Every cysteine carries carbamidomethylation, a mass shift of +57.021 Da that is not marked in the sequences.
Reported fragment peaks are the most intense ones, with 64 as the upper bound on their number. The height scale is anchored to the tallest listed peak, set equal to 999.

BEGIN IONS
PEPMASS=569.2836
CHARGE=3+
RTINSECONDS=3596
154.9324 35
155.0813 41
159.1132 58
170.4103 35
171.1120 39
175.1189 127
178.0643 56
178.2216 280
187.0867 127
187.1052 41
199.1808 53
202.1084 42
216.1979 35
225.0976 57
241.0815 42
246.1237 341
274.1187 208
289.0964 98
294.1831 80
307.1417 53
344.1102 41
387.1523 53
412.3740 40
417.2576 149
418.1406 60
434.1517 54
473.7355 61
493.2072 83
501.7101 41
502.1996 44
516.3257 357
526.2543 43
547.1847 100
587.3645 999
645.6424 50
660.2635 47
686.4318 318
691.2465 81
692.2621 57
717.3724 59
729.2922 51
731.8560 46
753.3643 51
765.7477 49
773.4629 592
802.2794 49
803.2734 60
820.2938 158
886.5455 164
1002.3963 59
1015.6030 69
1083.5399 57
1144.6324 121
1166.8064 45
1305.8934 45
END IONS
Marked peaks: 175.1189 (y(1) +R) | 417.2576 (y(2) +K[+114.0429]) | 516.3257 (y(3) +V) | 587.3645 (y(4) +A) | 294.1831 (y(4)²⁺) | 686.4318 (y(5) +V) | 773.4629 (y(6) +S) | 886.5455 (y(7) +L) | 1144.6324 (y(9) +EE) | 274.1187 (b(2) +SW) | 434.1517 (b(3) +C) | 691.2465 (b(5) +QE) | 820.2938 (b(6) +E) | 802.2794 (b(6)-H2O) | 803.2734 (b(6)-NH3) | 1002.3963 (b(8)-H2O) | 246.1237 (a(2)) | 171.1120 (VA internal) | 289.0964 (CQ internal) | 387.1523 (QEE internal) | 418.1406 (CQE internal) | 547.1847 (CQEE internal)
Top candidate: SWCQEELSVAVK[+114.0429]R
Confidence in the match: secure
Lower-ranked matches: nothing close
Modifications: a diglycine remnant of ubiquitin on K12
Molecular formula: C72H116N22O24S
Monoisotopic mass: 1704.8254 Da
Error: +2.1 ppm
Cleavages seen: 11 of 12
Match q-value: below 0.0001
Residues the ladder does not order: S1-W2

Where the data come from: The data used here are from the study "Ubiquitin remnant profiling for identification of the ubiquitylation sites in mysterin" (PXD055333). Source organism: Homo sapiens. The sample: strain: HEK293T; material: cells; genotype: mysterin RING finger and ATPase mutant (H4014N/K2426A/K2775A) overexpression; extract: K-ε-GG ubiquitin remnant peptide enrichment. Cleaved with trypsin. Setup: Orbitrap Fusion Lumos, HCD.